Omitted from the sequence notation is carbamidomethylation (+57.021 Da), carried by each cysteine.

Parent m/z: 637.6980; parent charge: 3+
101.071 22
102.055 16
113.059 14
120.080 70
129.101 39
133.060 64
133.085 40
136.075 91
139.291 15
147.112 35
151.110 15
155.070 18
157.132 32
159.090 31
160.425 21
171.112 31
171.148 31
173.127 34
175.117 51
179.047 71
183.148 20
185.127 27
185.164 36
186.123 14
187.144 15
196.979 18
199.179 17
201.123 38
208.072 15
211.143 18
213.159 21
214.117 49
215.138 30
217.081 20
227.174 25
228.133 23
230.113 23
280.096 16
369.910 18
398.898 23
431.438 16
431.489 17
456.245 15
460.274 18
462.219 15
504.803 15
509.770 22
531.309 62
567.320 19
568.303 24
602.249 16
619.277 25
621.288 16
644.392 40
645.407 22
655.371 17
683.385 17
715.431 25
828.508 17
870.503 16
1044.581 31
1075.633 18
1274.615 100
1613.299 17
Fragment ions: y1 +K = 147.112; y4 +AIE = 460.274; y5 +A = 531.309; y6 +I = 644.392; y7 +A = 715.431; y8 +L = 828.508; y10 +SE = 1044.581; b2 +VN = 214.117; b4 +IE = 456.245; y1-H2O = 129.101; a2 = 186.123; imm Q = 101.071; imm E = 102.055
ID: VNIEVQLASELAIAAIEK (confident)
Modifications: none
Elemental formula: C85H147N21O28
Calculated mass: 1910.0724 Da
Backbone bonds with an ion: 9 of 17
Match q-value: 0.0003
Protein match: Large ribosomal subunit protein uL15m (MRPL15, Q9P015)
Residues: 152-169
Protein's organism: Homo sapiens
Stretches of unproven order: V1-N2, I3-E4, V5-A8, S9-E10, A15-E17

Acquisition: The biological material was derived from Homo sapiens. The peptides come from proteins digested with trypsin. Run on Q Exactive. Note that fragments of known charge are reported as if singly charged.